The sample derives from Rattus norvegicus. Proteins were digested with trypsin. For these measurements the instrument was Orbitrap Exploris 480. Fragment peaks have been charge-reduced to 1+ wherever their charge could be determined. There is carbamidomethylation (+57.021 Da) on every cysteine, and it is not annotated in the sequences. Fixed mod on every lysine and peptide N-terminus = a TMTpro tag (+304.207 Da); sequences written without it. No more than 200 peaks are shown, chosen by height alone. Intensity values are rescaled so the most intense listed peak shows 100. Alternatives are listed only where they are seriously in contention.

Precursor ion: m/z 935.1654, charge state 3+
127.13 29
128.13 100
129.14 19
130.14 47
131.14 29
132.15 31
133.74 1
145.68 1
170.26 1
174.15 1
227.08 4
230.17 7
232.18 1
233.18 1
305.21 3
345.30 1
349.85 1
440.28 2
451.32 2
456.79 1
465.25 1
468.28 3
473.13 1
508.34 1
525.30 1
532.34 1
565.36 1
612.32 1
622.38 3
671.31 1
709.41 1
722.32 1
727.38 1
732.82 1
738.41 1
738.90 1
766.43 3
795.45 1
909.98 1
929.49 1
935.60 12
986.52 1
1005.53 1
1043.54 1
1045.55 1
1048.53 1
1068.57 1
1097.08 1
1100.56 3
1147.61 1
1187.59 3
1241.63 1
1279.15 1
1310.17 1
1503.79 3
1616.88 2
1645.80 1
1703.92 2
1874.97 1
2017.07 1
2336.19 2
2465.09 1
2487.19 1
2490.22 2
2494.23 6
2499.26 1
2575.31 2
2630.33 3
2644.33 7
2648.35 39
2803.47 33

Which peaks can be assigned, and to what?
{"451.32": "y1", "508.34": "y2", "565.36": "y3", "622.38": "y4", "709.41": "y5", "766.43": "y6", "929.49": "y7", "465.25": "y7++", "986.52": "y8", "1043.54": "y9", "1100.56": "y10", "1187.59": "y11", "2336.19": "y22", "468.28": "b1", "525.30": "b2", "612.32": "b3", "1503.79": "b11", "1616.88": "b12", "1703.92": "b13", "1874.97": "b16", "440.28": "a1", "2803.47": "parent", "305.21": "tag ion", "127.13": "reporter ion", "128.13": "reporter ion", "129.14": "reporter ion", "130.14": "reporter ion", "131.14": "reporter ion", "132.15": "reporter ion"}

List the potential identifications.
1) YGSGGGSKGGSISGGGYGSGGGK, confident, 99%

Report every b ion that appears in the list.
b1, b2, b3, b11, b12, b13 and b16.

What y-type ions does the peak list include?
y1, y2, y3, y4, y5, y6, y7, y8, y9, y10, y11 and y22.